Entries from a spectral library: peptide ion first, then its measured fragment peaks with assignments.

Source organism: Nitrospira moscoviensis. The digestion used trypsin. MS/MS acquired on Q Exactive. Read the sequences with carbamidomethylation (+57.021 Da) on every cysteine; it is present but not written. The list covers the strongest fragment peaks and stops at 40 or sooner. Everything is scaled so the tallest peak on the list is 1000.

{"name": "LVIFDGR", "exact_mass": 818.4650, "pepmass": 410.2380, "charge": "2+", "mz": [67.79, 70.07, 72.08, 75.25, 80.21, 84.04, 84.08, 86.10, 92.90, 101.06, 102.06, 103.04, 106.41, 110.07, 117.59, 120.08, 129.10, 130.07, 136.08, 147.11, 153.58, 157.13, 175.12, 177.10, 185.16, 187.14, 209.04, 213.16, 221.89, 232.14, 244.16, 302.09, 320.83, 338.84, 360.41, 423.41, 494.23, 501.57, 607.31, 829.01], "intensity": [37, 231, 156, 40, 32, 36, 94, 1000, 33, 38, 40, 37, 34, 69, 46, 190, 49, 58, 39, 84, 33, 173, 101, 41, 265, 137, 43, 48, 43, 271, 94, 34, 78, 94, 38, 38, 42, 40, 138, 39], "label": ["", "", "immonium V", "", "", "", "", "immonium L/I", "", "", "", "", "", "", "", "immonium F", "", "", "", "", "", "", "y1", "", "a2", "", "", "b2", "", "y2", "", "", "", "", "", "", "y4", "", "y5", ""]}
Probability correct: 95%